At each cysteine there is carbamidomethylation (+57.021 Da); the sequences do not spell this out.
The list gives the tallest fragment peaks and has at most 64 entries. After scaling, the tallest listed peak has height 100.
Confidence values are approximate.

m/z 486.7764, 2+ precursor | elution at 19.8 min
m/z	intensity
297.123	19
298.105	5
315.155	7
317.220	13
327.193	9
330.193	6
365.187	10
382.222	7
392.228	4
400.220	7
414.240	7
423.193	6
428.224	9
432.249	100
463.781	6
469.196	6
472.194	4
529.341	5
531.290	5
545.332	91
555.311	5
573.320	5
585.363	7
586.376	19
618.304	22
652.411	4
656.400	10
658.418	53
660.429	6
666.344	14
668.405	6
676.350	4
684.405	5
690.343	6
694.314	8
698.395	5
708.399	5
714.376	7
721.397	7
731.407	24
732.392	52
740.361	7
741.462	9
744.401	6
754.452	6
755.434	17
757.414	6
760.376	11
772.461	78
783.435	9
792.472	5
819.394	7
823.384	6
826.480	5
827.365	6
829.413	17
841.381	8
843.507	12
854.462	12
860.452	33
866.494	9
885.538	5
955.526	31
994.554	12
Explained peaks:
| m/z | ion |
|---|---|
| 297.123 | b3-H2O |
| 298.105 | b3-NH3 |
| 317.220 | y3 |
| 414.240 | y4-H2O |
| 432.249 | y4 |
| 545.332 | y5 |
| 658.418 | y6 |
| 755.434 | y7-NH3 |
| 772.461 | y7 |
| 826.480 | y8-NH3 |
| 843.507 | y8 |
Peptide: EANLIN(deam)GLK
Probability correct: 99%
Precursor error: +9.7 ppm; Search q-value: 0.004; Observed mass: 971.538 Da; Order taken from the database: G7-K9

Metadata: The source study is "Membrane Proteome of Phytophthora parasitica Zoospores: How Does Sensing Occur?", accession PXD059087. Source species: Phytophthora nicotianae. Flagella and cell bodies separated, membrane proteins enriched (Mem-PER kit), SDS-PAGE gel bands trypsin-digested, C18 desalted; nanoElute C18 Aurora column, timsTOF Pro, positive DDA-PASEF, PEAKS label-free quantification. Recorded for this sample: material: zoospore flagella membrane fraction; time: zoospore stage; medium: V8 liquid medium, then 2% water agar for 7 days, zoospores released in water; extract: membrane-enriched (Mem-PER), SDS-PAGE gel band in-gel tryptic digest. Proteolytic enzyme: trypsin. The mass spectrometer was timsTOF Pro.